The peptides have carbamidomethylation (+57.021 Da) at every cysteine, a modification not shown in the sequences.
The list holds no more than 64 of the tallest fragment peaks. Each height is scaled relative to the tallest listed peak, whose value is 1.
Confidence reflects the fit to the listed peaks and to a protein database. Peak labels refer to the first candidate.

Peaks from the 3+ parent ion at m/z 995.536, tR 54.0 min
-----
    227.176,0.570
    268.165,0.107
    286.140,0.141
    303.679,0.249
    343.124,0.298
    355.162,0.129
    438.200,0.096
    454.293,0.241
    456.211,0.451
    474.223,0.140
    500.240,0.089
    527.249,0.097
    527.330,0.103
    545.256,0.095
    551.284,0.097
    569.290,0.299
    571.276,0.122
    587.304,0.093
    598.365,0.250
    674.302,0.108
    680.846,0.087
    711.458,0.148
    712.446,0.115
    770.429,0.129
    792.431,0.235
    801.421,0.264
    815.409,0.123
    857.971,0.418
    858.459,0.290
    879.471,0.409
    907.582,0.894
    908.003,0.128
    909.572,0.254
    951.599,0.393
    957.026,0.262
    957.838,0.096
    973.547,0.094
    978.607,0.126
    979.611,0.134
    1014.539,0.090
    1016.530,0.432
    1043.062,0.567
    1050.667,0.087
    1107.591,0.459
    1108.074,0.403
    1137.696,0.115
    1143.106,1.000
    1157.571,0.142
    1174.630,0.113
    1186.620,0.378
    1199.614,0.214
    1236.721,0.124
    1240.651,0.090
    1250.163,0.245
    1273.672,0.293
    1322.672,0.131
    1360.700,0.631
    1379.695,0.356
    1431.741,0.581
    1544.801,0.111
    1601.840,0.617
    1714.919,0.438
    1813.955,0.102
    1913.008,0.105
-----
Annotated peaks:
  1143.106 y23 2+
  1360.700 y13
  1601.840 y16
  1431.741 y14
  227.176 b2
  1043.062 y21 2+
  1107.591 y22 2+
  1714.919 y17
  1016.530 y9
  857.971 y17 2+
  879.471 y8
  1186.620 y11
  1379.695 y28 2+
  569.290 b6-H2O
  1273.672 y12
  801.421 y16 2+
  957.026 y19 2+
  1250.163 y25 2+
  792.431 y7
  286.140 IDG internal
  1544.801 y15
  957.838 y29 3+
  587.304 b6
  1014.539 y20 2+
  680.846 y13 2+
Peptide candidates:
- IIDGSTIAEGDVVLGLASSGIHSNGFSLVR [0.99]
Modifications: none; Chemical formula: C130H214N36O44; Calculated mass: 2983.5615 Da; Matched intensity: 56%; Bonds covered: 19 of 29; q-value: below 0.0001; Precursor neutral mass: 2983.586 Da; Order taken from the database: D3-S5, G20-I21, N24-R30

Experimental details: Origin (species): Burkholderia sp. H5.7(2011). Conditions of this sample: strain: SRS-46; genome: SAMN08567954; material: cells; treatment: untreated (no uranium); dose: 0 µM uranium; time: 1 day; medium: 4 M medium with 0.04% yeast extract. The proteins were cleaved with trypsin. Instrument | Q Exactive.